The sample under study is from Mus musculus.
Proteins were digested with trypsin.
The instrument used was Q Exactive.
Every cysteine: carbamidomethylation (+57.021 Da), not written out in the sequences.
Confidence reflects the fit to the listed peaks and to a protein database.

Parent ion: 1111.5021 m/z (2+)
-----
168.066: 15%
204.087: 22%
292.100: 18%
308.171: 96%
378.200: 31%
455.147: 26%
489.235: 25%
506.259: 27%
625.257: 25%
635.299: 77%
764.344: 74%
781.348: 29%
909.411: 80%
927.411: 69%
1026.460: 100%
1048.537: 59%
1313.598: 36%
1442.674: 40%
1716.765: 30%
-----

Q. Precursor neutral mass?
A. 2220.990 Da [(m/z − 1.00728) × 2].

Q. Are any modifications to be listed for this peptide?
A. Modifications to report: none.

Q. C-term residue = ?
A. Lysine (K)

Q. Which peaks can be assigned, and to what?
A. y4 = 378.200; y5 +Q = 506.259; y6 +E = 635.299; y7 +E = 764.344; y8 +Y = 927.411; y9 +V = 1026.460; y11 +WT = 1313.598; b3 +VAH = 308.171; b6 +SDD = 625.257; b8 +GV = 781.348; b9 +Q = 909.411; b15 = 1716.765; y5-NH3 = 489.235

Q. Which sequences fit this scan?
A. VAHSDDGVQWTVYEEQGSSK
Confidence in the match: almost certain

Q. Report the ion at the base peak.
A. The ion y9 gives the peak at m/z 1026.460; it corresponds to the last 9 residues (VYEEQGSSK), charge 1+.

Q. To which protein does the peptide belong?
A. Lactadherin (Mfge8, P21956), residues 399 to 418.